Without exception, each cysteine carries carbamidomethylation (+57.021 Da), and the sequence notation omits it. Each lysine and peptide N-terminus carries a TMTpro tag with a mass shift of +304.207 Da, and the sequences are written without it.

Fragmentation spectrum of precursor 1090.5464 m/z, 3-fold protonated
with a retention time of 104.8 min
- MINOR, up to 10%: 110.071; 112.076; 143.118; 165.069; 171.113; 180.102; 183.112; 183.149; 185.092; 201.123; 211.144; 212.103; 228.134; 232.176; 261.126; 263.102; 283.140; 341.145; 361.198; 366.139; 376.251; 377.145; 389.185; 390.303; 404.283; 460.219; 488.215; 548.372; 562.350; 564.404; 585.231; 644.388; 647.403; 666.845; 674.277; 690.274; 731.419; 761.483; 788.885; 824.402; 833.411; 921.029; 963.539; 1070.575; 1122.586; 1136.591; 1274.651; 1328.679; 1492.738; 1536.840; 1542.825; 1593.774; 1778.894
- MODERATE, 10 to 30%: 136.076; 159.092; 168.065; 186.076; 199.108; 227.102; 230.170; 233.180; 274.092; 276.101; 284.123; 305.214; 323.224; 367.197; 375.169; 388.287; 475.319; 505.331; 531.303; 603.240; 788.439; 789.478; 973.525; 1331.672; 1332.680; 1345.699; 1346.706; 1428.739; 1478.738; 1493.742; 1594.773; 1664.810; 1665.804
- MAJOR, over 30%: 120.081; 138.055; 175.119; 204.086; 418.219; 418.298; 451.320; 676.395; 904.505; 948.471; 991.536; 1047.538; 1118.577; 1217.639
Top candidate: ISGNLDSPEGGFDAIM(+15.99)QVAVCGSLIGWR (0.99)
Elemental formula: C136[13C]7H226N36[15N]2O45S2; Monoisotopic mass: 3268.6181 Da; Explained intensity: 70%; Backbone bonds with an ion: 25 of 27; Taxon: Homo sapiens; Neutral mass: 3268.617 Da; Residues whose order the peaks leave open: P8-E9, Q17-V18
Explained peaks: 120.08 imm(F), 143.12 int VA-CO, 159.09 imm(W), 171.11 int VA, 175.12 y_1, 183.11 int SL-H2O, 185.09 int SP, 199.11 int PE-CO, 201.12 int SL, 227.10 int PE, 228.13 int NL, 261.13 int IM(+15.99), 263.10 int FD, 276.10 int M(+15.99)Q, 284.12 int PEG, 305.21 intact tag, 341.15 int PEGG, 361.20 y_2, 375.17 int M(+15.99)QV, 377.15 int GGFD, 389.19 int IM(+15.99)Q, 390.30 a_1, 418.22 y_3, 418.30 b_1, 460.22 int AIM(+15.99)Q, 488.22 int PEGGF, 505.33 b_2, 531.30 y_4, 562.35 b_3, 603.24 int PEGGFD, 644.39 y_5, 676.40 b_4, 731.42 y_6, 761.48 a_5, 788.44 y_7, 789.48 b_5, 904.51 b_6, 948.47 y_8, 963.54 a_7, 973.53 b_7-H2O, 991.54 b_7, 1047.54 y_9, 1070.58 b_8-H2O, 1118.58 y_10, 1217.64 b_9, 1274.65 b_10, 1328.68 y_12-NH3, 1331.67 b_11, 1332.68 b_11 isotope, 1345.70 y_12, 1346.71 y_12 isotope, 1428.74 y_13-CH4SO, 1478.74 b_12, 1492.74 y_13, 1593.77 b_13, 1594.77 b_13 isotope, 1664.81 b_14, 1665.80 b_14 isotope

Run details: Material from Homo sapiens was analysed. The digesting enzyme was trypsin. Instrument: Orbitrap Exploris 480 (fragmentation by HCD).